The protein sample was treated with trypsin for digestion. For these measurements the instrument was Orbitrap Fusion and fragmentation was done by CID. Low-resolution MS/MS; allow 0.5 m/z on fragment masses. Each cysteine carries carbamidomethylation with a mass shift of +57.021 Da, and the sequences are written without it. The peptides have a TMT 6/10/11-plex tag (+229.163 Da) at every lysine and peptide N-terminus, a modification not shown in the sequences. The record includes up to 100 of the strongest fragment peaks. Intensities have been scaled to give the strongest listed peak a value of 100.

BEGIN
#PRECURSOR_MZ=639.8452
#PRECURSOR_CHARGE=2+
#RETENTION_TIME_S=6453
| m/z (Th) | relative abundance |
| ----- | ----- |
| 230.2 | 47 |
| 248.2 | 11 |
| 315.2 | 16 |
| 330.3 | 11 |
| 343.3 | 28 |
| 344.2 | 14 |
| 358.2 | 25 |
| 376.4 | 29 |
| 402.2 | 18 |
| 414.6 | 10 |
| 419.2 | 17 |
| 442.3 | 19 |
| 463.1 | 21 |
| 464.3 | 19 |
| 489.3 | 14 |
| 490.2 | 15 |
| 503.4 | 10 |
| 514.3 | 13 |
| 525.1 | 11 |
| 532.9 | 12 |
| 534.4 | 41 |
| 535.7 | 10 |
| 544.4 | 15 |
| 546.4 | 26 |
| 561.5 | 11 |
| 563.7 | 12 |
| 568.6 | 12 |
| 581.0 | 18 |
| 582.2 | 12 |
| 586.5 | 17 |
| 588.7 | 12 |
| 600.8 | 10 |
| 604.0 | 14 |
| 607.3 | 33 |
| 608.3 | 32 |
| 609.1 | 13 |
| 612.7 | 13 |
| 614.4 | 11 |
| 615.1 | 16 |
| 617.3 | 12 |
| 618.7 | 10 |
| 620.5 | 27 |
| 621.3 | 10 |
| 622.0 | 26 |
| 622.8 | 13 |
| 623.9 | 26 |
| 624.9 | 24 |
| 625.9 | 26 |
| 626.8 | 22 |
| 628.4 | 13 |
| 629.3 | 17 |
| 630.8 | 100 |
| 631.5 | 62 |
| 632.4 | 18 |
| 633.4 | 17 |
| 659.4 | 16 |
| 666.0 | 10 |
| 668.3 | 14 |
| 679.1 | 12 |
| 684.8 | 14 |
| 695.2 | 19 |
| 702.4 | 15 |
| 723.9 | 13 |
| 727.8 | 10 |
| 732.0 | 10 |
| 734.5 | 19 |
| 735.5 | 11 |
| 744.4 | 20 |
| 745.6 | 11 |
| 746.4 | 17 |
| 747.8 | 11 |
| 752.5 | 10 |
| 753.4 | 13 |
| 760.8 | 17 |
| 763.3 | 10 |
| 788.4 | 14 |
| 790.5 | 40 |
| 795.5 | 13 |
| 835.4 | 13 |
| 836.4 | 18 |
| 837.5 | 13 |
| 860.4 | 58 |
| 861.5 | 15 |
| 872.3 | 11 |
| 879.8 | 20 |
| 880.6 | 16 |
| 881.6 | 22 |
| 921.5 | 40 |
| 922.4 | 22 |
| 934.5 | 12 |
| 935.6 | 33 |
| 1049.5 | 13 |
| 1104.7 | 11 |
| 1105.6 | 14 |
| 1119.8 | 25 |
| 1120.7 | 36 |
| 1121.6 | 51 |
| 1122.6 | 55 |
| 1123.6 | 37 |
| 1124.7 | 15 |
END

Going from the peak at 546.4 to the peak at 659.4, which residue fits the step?
The observed gap, 113.0, agrees with the residue mass of leucine or isoleucine (L/I), 113.1.

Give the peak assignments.
m/z 419.2: y3 +PFR
m/z 620.5: y5 +SN
m/z 790.5: y7 +GL
m/z 921.5: y8 +M
m/z 358.2: b1 +Q
m/z 489.3: b2 +M
m/z 546.4: b3 +G
m/z 659.4: b4 +L
m/z 746.4: b5 +S
m/z 860.4: b6 +N
m/z 1104.7: b8 +PF
m/z 330.3: a1
m/z 630.8: parent-H2O^2
m/z 861.5: b6 M+1
m/z 922.4: y8 M+1

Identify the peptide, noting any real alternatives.
QMGLSNPFR (high, 98%)